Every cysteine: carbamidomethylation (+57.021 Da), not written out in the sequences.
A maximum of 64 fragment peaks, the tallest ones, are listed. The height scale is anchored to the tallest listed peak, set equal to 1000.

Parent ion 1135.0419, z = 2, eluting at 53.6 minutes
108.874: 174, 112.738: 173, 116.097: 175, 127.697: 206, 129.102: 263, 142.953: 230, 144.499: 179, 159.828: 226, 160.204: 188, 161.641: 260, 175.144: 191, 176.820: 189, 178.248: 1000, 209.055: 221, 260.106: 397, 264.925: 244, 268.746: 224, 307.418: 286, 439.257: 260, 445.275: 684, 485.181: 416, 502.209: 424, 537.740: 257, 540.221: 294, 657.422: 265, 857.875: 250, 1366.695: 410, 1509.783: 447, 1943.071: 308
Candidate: MQQNMQAASTFMQDLVLNAK
Estimated confidence: probable
Mods: none; Molecular formula: C95H157N27O31S3; Theoretical neutral mass: 2268.0701 Da; Explained intensity: 32%; Backbone bonds with an ion: 5 of 19; Specificity: one end was not made by the enzyme; Residues the ladder does not order: M1-Q2, Q3-N4, M5-A8, S9-D14, L15-V16, L17-K20
Interpreted peaks: y4 = 445.275; b4 = 502.209; b4-NH3 = 485.181; y12 = 1366.695; b2 = 260.106; y6 = 657.422; y1-H2O = 129.102

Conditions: The origin of the sample is Prevotella intermedia ATCC 25611 = DSM 20706. Proteins were proteolysed with trypsin. Analysis was carried out on Orbitrap Fusion Lumos.